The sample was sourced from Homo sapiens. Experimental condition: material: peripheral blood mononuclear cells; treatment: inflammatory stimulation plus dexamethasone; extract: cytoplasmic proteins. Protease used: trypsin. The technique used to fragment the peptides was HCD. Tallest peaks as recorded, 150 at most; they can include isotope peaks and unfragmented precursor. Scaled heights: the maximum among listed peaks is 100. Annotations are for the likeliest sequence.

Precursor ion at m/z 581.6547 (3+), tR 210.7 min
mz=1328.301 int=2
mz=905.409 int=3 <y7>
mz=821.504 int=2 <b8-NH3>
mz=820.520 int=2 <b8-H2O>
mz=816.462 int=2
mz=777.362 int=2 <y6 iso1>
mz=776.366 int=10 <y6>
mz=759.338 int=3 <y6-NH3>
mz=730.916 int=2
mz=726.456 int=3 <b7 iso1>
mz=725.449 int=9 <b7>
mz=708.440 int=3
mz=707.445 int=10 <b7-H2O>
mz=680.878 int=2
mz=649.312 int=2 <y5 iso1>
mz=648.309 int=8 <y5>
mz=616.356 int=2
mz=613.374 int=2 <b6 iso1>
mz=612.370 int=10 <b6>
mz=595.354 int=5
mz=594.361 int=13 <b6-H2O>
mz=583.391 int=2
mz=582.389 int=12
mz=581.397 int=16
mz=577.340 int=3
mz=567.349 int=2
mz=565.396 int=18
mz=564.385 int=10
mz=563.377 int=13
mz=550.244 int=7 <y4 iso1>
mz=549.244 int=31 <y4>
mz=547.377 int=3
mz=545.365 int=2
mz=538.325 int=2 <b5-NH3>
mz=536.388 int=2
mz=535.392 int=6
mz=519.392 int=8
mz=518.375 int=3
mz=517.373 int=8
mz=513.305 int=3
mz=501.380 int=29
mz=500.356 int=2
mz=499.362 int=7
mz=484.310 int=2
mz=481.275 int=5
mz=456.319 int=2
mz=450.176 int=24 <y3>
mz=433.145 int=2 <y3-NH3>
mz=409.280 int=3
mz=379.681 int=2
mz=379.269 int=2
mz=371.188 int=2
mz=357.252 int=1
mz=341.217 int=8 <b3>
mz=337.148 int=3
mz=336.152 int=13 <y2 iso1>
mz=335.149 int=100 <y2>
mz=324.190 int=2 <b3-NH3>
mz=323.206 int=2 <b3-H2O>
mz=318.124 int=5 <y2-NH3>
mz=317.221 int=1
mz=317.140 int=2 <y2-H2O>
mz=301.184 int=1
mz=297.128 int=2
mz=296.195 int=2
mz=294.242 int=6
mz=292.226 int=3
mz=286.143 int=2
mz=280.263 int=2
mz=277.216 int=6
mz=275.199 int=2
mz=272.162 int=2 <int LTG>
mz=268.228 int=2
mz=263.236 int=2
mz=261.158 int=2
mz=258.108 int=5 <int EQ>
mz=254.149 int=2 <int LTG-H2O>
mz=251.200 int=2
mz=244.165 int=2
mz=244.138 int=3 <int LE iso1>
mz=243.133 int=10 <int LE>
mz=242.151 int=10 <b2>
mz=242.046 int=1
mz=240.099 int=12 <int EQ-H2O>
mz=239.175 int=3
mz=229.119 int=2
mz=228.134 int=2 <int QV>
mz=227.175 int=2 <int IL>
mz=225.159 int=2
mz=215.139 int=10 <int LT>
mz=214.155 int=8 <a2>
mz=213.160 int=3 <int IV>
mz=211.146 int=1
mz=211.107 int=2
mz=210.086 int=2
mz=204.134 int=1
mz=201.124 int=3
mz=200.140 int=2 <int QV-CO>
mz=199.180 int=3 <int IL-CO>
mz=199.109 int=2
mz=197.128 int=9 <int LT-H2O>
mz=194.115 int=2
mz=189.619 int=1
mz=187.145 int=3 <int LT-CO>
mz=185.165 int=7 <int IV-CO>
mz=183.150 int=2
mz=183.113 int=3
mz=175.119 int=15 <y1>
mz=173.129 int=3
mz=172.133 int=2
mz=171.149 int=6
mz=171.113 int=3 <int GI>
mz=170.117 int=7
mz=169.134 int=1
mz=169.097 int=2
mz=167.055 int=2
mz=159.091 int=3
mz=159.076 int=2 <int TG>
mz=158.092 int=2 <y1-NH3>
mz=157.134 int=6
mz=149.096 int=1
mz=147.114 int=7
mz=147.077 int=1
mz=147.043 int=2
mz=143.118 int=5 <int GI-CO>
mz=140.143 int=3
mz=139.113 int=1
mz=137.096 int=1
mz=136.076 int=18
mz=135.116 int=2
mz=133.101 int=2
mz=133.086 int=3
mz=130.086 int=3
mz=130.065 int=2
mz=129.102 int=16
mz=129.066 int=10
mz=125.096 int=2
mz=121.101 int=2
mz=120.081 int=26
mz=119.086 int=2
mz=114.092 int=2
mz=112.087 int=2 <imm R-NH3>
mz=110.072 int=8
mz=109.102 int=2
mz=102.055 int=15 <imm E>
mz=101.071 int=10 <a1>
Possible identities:
1. QIVLTGILEQVVN(deam)C(cam)R (prob. 0.99)
Molecular formula: C75H131N21O24S
Theoretical neutral mass: 1741.9397 Da
Backbone bonds with an ion: 11 of 14
From protein: Vacuolar protein sorting-associated protein 35 (VPS35, Q96QK1)
Measured neutral mass: 1741.942 Da